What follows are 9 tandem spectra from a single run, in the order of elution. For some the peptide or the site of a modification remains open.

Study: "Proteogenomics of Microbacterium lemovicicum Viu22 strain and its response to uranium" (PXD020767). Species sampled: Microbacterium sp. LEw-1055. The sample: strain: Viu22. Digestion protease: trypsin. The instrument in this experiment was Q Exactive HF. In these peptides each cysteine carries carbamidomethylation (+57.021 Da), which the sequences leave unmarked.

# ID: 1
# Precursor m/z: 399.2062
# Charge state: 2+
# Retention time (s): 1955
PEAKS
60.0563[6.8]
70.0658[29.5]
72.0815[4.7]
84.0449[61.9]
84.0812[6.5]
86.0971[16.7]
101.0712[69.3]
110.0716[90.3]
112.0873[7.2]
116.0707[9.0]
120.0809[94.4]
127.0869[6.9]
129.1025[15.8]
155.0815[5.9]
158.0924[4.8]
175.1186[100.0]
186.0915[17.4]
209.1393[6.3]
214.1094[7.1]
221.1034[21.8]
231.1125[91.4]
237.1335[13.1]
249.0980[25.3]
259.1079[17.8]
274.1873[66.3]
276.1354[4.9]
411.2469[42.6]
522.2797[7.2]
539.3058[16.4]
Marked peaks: -
Peptide: no reliable match

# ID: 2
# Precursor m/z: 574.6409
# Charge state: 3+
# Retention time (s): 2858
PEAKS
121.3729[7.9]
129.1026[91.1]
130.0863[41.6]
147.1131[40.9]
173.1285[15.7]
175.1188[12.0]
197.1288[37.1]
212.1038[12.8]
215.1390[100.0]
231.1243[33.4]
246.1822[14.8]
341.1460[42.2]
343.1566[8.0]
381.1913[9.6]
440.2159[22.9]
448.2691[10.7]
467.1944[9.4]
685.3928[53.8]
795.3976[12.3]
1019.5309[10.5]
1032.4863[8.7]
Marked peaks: -
Peptide: none found

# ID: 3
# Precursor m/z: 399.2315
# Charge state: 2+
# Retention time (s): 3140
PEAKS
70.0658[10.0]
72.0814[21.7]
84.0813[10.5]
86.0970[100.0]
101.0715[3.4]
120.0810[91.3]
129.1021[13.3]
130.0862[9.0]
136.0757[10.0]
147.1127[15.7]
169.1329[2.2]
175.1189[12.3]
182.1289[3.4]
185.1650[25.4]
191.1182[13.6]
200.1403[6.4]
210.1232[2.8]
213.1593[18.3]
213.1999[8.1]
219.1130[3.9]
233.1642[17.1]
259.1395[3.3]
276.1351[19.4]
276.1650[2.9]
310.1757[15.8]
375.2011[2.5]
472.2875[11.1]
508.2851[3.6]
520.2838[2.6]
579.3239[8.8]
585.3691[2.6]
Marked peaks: -
Peptide: unknown

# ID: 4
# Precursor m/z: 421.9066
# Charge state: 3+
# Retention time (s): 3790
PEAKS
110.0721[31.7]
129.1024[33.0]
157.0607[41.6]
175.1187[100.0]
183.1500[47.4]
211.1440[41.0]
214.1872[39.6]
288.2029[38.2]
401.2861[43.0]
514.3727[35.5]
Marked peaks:
imm(H): 110.0721
y1: 175.1187
PI-CO internal: 183.1500
PI internal: 211.1440
y2: 288.2029
y3: 401.2861
y4: 514.3727
Peptide: THDLDAPILIR - leaning

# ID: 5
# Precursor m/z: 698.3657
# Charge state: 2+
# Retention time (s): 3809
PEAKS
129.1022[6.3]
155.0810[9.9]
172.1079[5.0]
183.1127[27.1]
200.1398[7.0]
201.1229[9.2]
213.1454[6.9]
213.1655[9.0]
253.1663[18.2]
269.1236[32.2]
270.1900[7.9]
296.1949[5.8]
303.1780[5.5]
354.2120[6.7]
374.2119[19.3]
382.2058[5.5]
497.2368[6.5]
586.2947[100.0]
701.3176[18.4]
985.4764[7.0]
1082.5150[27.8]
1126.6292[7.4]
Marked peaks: -
Peptide: no peptide assigned

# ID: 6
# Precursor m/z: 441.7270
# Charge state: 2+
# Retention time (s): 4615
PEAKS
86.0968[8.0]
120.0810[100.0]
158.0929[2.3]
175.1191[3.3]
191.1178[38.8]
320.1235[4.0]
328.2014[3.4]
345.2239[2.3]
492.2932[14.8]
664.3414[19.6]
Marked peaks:
imm(L/I): 86.0968
imm(F): 120.0810
y1-NH3: 158.0929
y1: 175.1191
a2: 191.1178
FGD internal: 320.1235
y3-NH3: 328.2014
y3: 345.2239
y4: 492.2932
y6: 664.3414
Peptide: AFGDFLGR - fairly confident

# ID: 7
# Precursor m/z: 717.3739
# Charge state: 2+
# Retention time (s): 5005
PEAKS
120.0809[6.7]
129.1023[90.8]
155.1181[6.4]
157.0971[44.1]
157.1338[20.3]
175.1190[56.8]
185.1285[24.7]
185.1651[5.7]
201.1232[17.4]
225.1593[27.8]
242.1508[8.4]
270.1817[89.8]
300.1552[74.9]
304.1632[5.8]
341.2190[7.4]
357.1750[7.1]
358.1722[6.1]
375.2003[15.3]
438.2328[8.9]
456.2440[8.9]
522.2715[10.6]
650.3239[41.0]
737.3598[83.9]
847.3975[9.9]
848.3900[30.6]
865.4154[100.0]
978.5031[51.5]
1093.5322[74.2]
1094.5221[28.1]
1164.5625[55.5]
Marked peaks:
imm(F): 120.0809
a2: 129.1023
b2: 157.0971
LA-CO internal: 157.1338
y1: 175.1190
LA internal: 185.1285
IQ internal: 242.1508
b3: 270.1817
LAD internal: 300.1552
y2: 304.1632
b4: 341.2190
DIQ internal: 357.1750
y3-NH3: 358.1722
y3: 375.2003
b5-H2O: 438.2328
b5: 456.2440
y4: 522.2715
y6: 650.3239
y7: 737.3598
y8-H2O: 847.3975
y8-NH3: 848.3900
y8: 865.4154
y9: 978.5031
y10: 1093.5322
y11: 1164.5625
Peptide: GVLADIQSGAFAER - confident

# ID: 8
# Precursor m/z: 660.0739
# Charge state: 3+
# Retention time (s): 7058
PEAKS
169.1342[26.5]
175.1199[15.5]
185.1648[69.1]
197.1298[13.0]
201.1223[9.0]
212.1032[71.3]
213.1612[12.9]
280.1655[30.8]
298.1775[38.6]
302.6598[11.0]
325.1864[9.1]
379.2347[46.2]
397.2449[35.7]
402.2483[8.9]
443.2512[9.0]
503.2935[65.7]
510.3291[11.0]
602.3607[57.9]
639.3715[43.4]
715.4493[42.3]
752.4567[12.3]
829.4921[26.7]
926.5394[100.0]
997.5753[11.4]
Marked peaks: -
Peptide: unassigned

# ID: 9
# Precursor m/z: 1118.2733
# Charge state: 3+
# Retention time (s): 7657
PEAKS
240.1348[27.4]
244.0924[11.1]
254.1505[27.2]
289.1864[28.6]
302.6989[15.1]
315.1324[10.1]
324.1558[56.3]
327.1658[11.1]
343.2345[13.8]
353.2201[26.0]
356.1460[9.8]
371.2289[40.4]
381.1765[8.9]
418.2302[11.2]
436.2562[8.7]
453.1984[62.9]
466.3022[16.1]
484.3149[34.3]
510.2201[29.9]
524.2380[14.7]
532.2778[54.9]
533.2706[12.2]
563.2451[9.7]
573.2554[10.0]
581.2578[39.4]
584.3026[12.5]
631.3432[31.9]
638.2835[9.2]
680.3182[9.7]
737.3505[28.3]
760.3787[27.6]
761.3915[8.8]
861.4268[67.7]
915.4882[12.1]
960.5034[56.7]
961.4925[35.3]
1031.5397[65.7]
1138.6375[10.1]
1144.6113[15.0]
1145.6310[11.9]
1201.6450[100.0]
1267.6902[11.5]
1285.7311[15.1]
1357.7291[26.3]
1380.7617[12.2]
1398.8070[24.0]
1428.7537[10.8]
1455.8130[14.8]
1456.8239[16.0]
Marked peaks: -
Peptide: unassigned